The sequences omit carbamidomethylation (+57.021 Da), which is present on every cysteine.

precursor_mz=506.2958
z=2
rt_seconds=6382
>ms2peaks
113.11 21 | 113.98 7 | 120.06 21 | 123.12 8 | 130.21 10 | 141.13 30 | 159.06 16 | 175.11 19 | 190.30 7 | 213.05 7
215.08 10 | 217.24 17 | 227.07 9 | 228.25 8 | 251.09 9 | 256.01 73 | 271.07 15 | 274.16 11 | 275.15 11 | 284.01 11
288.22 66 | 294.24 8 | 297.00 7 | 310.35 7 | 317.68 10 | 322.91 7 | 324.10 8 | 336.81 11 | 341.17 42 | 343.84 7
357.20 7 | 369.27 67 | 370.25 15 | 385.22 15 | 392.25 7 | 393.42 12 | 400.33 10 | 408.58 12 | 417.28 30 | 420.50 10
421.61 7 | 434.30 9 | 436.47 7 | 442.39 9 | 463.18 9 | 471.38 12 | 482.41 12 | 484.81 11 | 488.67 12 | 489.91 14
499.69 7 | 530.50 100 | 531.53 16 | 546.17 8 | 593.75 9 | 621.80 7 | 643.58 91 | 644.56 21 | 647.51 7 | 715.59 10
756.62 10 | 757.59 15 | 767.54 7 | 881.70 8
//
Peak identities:
175.11	y1
288.22	y2
417.28	y3
530.50	y4
643.58	y5
756.62	y6
436.47	y7 2+
141.13	b1
256.01	b2
369.27	b3
482.41	b4
400.33	y3-NH3
113.11	a1
341.17	a3
370.25	b3 M+1
531.53	y4 M+1
644.56	y5 M+1
Likeliest peptide: (+43.01)-PDLLLELR
ID confidence: probable, 90%
Mods: carbamylation on the N-terminus
Monoisotopic mass: 1010.5760 Da
Matched intensity: 58%
Bonds covered: 7 of 7
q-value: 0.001
Neutral mass: 1010.577 Da
Order taken from the database: none

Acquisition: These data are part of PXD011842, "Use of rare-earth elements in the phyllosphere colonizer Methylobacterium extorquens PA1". In terms of species, the sample is from Methylorubrum extorquens PA1. Sample details: strain: PA1; material: bacterial cells. The digest was prepared with trypsin. The instrument was Orbitrap Fusion, and the fragmentation method was HCD. Low-resolution MS/MS; allow 0.5 m/z on fragment masses.